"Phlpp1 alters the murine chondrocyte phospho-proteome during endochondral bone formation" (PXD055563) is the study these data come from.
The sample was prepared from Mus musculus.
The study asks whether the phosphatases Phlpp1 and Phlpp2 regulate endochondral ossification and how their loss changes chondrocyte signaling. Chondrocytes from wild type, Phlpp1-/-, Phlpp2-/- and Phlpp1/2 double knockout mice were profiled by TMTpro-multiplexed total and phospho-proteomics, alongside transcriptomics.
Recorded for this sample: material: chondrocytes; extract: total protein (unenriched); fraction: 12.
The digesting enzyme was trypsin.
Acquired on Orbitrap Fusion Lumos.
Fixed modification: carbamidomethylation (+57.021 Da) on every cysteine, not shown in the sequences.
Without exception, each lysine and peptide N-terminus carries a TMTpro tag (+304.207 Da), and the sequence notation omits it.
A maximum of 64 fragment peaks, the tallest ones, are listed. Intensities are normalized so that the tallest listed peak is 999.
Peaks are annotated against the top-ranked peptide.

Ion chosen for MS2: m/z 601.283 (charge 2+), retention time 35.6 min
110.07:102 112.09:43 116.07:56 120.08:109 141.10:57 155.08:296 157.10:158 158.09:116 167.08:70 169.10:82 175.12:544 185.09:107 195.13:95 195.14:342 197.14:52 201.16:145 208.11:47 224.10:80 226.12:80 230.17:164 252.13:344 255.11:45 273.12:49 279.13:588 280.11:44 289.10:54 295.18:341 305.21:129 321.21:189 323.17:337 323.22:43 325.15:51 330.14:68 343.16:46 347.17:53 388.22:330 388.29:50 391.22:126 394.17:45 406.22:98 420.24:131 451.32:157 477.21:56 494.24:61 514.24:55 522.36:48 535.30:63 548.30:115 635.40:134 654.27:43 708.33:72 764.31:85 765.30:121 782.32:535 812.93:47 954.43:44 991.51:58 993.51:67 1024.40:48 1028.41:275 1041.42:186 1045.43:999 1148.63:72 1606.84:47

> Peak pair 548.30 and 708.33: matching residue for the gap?
Gap of 160.03 observed, consistent with residue mass 160.03 for cysteine (C) with carbamidomethylation.

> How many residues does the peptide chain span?
It contains 7 residues.

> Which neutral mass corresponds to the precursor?
That works out to 1200.551 Da: (m/z − 1.00728) × 2.

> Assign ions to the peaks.
imm R-NH3 (112.09) | imm F (120.08) | y1-NH3 (158.09) | y1 (175.12) | y2-NH3 (273.12) | cleaved tag (305.21) | y3-NH3 (330.14) | y3 (347.17) | b1 (420.24) | y4-NH3 (477.21) | y4 (494.24) | b2 (548.30) | y5 (654.27) | b3 (708.33) | y6-H2O (764.31) | y6-NH3 (765.30) | y6 (782.32)

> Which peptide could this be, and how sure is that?
DQCFGDR
Chance of being right: 0.99

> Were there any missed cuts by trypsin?
No, none.